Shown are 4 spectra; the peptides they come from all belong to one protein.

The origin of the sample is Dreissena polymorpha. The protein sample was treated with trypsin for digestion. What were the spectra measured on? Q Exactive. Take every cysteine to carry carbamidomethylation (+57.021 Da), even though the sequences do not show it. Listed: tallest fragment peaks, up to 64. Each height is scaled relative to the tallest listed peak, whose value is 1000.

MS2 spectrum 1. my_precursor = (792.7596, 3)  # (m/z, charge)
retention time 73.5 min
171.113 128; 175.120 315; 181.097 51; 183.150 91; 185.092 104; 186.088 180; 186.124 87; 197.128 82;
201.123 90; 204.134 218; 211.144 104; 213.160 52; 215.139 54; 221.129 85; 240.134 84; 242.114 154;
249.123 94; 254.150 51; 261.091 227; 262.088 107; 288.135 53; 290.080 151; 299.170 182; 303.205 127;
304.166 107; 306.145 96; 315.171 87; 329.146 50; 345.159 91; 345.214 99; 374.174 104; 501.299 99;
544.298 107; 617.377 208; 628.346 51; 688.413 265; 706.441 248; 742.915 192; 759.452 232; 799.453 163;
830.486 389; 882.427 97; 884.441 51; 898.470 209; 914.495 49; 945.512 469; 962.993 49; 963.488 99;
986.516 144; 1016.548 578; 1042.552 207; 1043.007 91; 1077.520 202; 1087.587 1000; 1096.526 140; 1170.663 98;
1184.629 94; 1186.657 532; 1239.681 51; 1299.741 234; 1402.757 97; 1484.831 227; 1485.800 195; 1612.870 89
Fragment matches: 175.120 -> y(1) +R; 617.377 -> y(5); 688.413 -> y(6) +A; 759.452 -> y(7) +A; 830.486 -> y(8) +A; 945.512 -> y(9) +D; 1016.548 -> y(10) +A; 1087.587 -> y(11) +A; 544.298 -> y(11)(2+); 1186.657 -> y(12) +V; 1299.741 -> y(13) +L; 1484.831 -> y(15) +GQ; 742.915 -> y(15)(2+); 799.453 -> y(16)(2+) +I; 914.495 -> y(18)(2+) +TE; 986.516 -> y(20)(2+) +GS; 304.166 -> b(3) +VGF; 1077.520 -> b(11); 171.113 -> internal-IG; 186.088 -> internal-GQ; 213.160 -> internal-LV; 221.129 -> internal-FT-CO; 249.123 -> internal-FT; 288.135 -> internal-GFT-H2O; 299.170 -> internal-IGQ; 306.145 -> internal-GFT; 329.146 -> internal-AADA
Proposed peptide: VGFTGSTEIGQLVAADAAASNLKR (99%)

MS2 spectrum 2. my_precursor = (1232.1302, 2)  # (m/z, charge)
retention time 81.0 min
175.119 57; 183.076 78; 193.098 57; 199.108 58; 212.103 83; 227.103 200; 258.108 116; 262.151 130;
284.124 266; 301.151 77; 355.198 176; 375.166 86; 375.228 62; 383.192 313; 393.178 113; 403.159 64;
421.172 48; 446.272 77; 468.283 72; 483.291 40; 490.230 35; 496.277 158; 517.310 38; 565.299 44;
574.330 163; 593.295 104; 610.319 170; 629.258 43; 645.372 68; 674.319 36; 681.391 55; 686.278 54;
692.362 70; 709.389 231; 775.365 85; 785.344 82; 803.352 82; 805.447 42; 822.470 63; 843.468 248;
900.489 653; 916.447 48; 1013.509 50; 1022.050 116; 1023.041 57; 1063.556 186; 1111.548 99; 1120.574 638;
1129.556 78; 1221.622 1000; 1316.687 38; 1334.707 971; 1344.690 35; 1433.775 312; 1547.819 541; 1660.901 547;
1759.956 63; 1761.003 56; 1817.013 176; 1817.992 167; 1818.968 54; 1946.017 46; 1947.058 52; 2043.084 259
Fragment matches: 175.119 -> y(1) +R; 262.151 -> y(2) +S; 446.272 -> y(4) +AI; 517.310 -> y(5) +A; 574.330 -> y(6) +G; 645.372 -> y(7) +A; 843.468 -> y(9) +PT; 900.489 -> y(10) +G; 1063.556 -> y(11) +Y; 1120.574 -> y(12) +G; 1221.622 -> y(13) +T; 1334.707 -> y(14) +I; 1433.775 -> y(15) +V; 1547.819 -> y(16) +N; 1660.901 -> y(17) +L; 1759.956 -> y(18) +V; 1946.017 -> y(20) +EG; 2043.084 -> y(21) +P; 1022.050 -> y(21)(2+); 258.108 -> b(3) +EAG; 421.172 -> b(4) +Y; 803.352 -> b(8); 916.447 -> b(9) +L; 1129.556 -> b(11) +NV; 1316.687 -> y(14)-H2O; 183.076 -> b(2)-H2O; 403.159 -> b(4)-H2O; 629.258 -> b(6)-H2O; 686.278 -> b(7)-H2O; 785.344 -> b(8)-H2O; 1111.548 -> b(11)-H2O; 393.178 -> a(4); 775.365 -> a(8); 199.108 -> internal-PT; 227.103 -> internal-PE; 284.124 -> internal-PEG; 301.151 -> internal-TAGA; 375.166 -> internal-GYGP; 383.192 -> internal-PEGV; 496.277 -> internal-PEGVL; 610.319 -> internal-PEGVLN
Proposed peptide: EAGYPEGVLNVITGYGPTAGAAISR (99%)

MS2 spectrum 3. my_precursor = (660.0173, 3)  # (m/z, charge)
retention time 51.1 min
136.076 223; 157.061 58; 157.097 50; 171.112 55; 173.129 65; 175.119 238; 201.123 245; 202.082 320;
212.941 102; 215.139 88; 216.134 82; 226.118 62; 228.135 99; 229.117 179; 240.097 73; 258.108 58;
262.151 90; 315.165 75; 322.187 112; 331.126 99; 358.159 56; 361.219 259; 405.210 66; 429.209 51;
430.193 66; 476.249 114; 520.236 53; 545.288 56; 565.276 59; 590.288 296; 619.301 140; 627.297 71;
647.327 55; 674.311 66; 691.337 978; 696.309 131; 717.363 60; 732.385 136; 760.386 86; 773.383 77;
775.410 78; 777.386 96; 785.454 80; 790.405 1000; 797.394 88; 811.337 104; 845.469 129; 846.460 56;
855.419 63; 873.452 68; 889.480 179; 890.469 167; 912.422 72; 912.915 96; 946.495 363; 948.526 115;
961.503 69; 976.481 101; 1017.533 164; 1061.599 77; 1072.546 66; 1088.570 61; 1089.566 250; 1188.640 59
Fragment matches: 175.119 -> y(1) +R; 262.151 -> y(2) +S; 361.219 -> y(3) +V; 476.249 -> y(4) +D; 590.288 -> y(5) +N; 691.337 -> y(6) +T; 790.405 -> y(7) +V; 889.480 -> y(8) +V; 946.495 -> y(9) +G; 1017.533 -> y(10) +A; 1088.570 -> y(11) +A; 202.082 -> b(2) +SN; 315.165 -> b(3) +L; 429.209 -> b(4) +N; 777.386 -> b(7) +KYG; 890.469 -> b(8) +L; 961.503 -> b(9) +A; 1089.566 -> b(11) +AG; 545.288 -> b(11)(2+); 1188.640 -> b(12) +V; 674.311 -> y(6)-NH3; 773.383 -> y(7)-NH3; 873.452 -> b(8)-NH3; 1072.546 -> b(11)-NH3; 157.097 -> internal-GV; 171.112 -> internal-GL; 173.129 -> internal-VT-CO; 201.123 -> internal-VT; 228.135 -> internal-NL; 331.126 -> internal-TND; 405.210 -> internal-YGLA; 430.193 -> internal-VTND; 136.076 -> immonium Y
Proposed peptide: SNLNKYGLAAGVVTNDVSR (99%)

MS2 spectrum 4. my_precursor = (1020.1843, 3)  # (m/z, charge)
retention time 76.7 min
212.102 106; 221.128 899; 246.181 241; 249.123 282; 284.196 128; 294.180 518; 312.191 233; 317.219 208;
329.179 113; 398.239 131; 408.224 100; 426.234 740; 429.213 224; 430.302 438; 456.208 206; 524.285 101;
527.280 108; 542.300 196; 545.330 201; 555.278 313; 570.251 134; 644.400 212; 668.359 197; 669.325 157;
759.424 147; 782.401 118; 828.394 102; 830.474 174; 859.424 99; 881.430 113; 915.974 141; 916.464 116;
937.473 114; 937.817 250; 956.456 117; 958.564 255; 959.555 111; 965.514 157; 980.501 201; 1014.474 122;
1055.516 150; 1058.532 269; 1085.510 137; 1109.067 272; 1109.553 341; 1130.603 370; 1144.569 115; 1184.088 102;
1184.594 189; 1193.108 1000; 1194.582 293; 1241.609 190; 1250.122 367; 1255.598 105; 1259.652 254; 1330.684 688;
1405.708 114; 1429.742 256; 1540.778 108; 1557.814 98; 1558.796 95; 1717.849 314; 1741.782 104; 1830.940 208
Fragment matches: 246.181 -> y(2) +VK; 317.219 -> y(3) +A; 430.302 -> y(4) +L; 545.330 -> y(5) +D; 644.400 -> y(6) +V; 759.424 -> y(7) +D; 830.474 -> y(8) +A; 958.564 -> y(9) +K; 1130.603 -> y(11) +GD; 1259.652 -> y(12) +E; 1330.684 -> y(13) +A; 1429.742 -> y(14) +V; 1557.814 -> y(15) +Q; 1717.849 -> y(16) +C; 859.424 -> y(16)(2+); 1830.940 -> y(17) +I; 915.974 -> y(17)(2+); 965.514 -> y(18)(2+) +V; 1058.532 -> y(20)(2+) +GE; 1109.067 -> y(21)(2+) +T; 1144.569 -> y(22)(2+) +A; 1193.108 -> y(23)(2+) +P; 1250.122 -> y(24)(2+) +N; 1405.708 -> y(27)(2+) +PTI; 249.123 -> b(2) +TF; 1540.778 -> y(15)-NH3; 1184.088 -> y(23)-H2O(2+); 1184.594 -> y(23)-NH3(2+); 1241.609 -> y(24)-NH3(2+); 429.213 -> b(4)-H2O; 542.300 -> b(5)-H2O; 221.128 -> a(2); 212.102 -> internal-NP; 284.196 -> internal-LAV; 294.180 -> internal-PTI-H2O; 312.191 -> internal-PTI; 426.234 -> internal-PTIN; 456.208 -> internal-PATGE; 555.278 -> internal-PATGEV
Proposed peptide: TFPTINPATGEVICQVAEGDKADVDLAVK (99%)

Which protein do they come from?
aldehyde dehydrogenase (NAD(+)) (DPMN_103504, A0A9D4HA63).

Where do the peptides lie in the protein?
TFPTINPATGEVICQVAEGDKADVDLAVK (56-84), EAGYPEGVLNVITGYGPTAGAAISR (230-254), VGFTGSTEIGQLVAADAAASNLKR (261-284), SNLNKYGLAAGVVTNDVSR (440-458).

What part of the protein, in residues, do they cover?
97 of 520 residues covered (19%).